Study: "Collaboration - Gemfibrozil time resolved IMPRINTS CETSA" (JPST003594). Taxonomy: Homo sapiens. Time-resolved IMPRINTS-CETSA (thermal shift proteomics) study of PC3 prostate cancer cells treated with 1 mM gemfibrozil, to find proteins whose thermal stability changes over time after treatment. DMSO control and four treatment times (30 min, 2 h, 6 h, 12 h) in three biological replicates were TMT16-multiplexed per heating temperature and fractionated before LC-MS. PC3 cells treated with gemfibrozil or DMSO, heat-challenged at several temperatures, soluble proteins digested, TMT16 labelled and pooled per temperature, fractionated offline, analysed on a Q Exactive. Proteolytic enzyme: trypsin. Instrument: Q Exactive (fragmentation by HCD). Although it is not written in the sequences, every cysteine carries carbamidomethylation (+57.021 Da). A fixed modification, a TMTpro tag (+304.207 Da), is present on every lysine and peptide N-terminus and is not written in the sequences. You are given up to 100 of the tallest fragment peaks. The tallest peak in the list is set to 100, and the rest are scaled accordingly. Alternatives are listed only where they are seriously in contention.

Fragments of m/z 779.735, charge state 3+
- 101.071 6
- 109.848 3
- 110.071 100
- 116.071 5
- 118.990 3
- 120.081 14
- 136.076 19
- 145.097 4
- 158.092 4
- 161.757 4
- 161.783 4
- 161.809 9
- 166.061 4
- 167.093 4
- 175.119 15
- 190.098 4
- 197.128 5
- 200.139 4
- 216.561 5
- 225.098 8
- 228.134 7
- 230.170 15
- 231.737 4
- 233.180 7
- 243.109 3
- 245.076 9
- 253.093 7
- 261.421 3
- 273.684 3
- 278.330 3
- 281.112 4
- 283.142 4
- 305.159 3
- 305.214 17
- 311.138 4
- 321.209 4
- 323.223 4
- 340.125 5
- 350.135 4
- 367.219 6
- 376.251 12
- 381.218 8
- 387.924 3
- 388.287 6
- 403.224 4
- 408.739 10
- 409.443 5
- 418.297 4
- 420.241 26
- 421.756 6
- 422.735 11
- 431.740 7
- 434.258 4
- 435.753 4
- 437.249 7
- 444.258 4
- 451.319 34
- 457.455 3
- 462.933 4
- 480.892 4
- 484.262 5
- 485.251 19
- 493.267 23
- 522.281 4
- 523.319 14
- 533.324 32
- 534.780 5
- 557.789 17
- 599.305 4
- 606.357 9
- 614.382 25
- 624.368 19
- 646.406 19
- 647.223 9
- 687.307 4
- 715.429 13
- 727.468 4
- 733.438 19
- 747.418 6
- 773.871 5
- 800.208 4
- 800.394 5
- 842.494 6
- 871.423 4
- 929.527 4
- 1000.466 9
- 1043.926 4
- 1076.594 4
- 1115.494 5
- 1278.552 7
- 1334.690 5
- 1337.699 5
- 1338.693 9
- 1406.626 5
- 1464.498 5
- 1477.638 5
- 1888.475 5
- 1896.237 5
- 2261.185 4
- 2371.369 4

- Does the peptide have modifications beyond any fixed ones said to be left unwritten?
  Yes, namely oxidation on M8.

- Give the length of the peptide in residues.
  The peptide has 14 residues.

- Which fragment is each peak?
  immonium H 110.071
y1 451.319
b2 533.324
b1 420.241
y2 614.382
b6^2 493.267
b4 733.438
b3 646.406
immonium Y 136.076
b7^2 557.789
tag ion 305.214
immonium F 120.081
b4-18 715.429
internal-DE 245.076
internal-SH 225.098
internal-HD 253.093
y4 842.494
b6-18^2 484.262
internal-SHD 340.125
y5 929.527
y3 727.468
y6 1076.594
b5^2 435.753
internal-FSD 350.135

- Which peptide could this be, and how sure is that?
  DLISHDEM(ox)FSDIYK (firm, 99%)

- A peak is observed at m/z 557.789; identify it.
  At m/z 557.789 the ion is b7^2, which denotes the first 7 residues (DLISHDE), charge 2+.

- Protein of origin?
  Translationally-controlled tumor protein (TPT1, P13693), residues 6 to 19.

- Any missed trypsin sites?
  No missed cleavages.